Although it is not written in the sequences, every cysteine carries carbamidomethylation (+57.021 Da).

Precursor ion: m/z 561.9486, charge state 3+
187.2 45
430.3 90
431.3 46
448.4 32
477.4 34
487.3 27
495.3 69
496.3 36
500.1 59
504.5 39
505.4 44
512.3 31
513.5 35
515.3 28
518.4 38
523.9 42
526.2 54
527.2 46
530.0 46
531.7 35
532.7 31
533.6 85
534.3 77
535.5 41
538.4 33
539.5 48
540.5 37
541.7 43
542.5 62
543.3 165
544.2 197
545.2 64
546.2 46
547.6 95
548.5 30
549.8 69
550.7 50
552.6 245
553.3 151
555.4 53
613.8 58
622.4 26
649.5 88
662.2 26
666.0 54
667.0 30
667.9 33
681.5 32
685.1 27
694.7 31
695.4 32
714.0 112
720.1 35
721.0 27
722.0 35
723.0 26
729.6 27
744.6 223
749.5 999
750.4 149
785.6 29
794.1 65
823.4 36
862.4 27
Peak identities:
- 430.3: y3 +WPK
- 744.6: y12 2+
- 543.3: y4 or b5
Rank 1: PVVCSHFAQDLWPK, probability 80% / GLPTSPDRPGSTSPFAP, probability 5% / other, probability 15%
More than one peptide fits the precursor and some of the fragments.

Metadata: The sample: run type: standard; material: synthetic tryptic peptide pool. The spectra come from Orbitrap Fusion ETD, and fragmentation was by CID. Fragment tolerance: 0.5 m/z. The sample consists of synthetic peptides.